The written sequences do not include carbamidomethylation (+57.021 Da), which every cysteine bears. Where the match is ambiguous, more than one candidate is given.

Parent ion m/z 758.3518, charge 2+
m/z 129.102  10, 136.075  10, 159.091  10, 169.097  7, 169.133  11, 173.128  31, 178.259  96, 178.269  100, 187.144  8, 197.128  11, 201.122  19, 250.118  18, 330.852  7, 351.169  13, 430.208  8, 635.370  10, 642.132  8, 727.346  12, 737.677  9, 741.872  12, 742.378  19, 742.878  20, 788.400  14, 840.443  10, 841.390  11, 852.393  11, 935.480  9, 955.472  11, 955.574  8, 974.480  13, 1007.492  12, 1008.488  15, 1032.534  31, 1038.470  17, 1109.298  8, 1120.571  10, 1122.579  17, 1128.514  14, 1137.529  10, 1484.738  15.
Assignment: SLNYWCDLLGM(+15.99)K
Match confidence: 90%
Alternatives: none in contention
Calculated monoisotopic mass: 1514.6898 Da; Intensity explained: 22%; Source protein: Glyoxalase domain-containing protein 4 (GLOD4, A0A2I3LP54); Location: 162-173; Neutral mass: 1514.689 Da
Annotation: a2 at 173.128, b2 at 201.122, y8 at 1038.470, y7-CH4SO at 788.400, y3 at 351.169, y8-CH4SO at 974.480, y7 at 852.393, y1-H2O at 129.102, immonium W at 159.091, immonium Y at 136.075

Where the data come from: Experimental condition: organism: Papio (baboon). Digestion was done with trypsin. Spectra from Orbitrap Fusion Lumos, fragmentation method HCD.